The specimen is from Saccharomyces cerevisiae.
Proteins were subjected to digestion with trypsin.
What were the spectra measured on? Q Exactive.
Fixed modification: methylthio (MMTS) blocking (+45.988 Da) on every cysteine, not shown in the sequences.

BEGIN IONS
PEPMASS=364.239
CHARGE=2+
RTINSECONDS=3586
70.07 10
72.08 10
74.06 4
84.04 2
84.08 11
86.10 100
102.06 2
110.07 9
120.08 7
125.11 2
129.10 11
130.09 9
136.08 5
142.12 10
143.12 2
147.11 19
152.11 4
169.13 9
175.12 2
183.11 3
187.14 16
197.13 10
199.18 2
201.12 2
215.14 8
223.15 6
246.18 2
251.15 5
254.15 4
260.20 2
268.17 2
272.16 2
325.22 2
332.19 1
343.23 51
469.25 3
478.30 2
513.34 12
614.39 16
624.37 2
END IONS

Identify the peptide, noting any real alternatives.
LTGIPVK
Estimated probability: 0.99

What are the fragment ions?
| m/z | ion |
|---|---|
| 70.07 | imm(P) |
| 72.08 | imm(V) |
| 74.06 | imm(T) |
| 84.08 | imm(K-NH3) |
| 86.10 | imm(L/I) |
| 129.10 | y1-H2O+ |
| 130.09 | y1-NH3+ |
| 147.11 | y1+ |
| 187.14 | a2+ |
| 197.13 | b2-H2O+ |
| 215.14 | b2+ |
| 246.18 | y2+ |
| 254.15 | b3-H2O+ |
| 268.17 | internal-GIP |
| 272.16 | b3+ |
| 325.22 | y3-H2O+ |
| 343.23 | y3+ |
| 513.34 | y5+ |
| 614.39 | y6+ |

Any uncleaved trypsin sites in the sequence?
Missed cleavages: none.

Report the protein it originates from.
Heat shock protein 104 (HSP104, P31539), residues 553 to 559.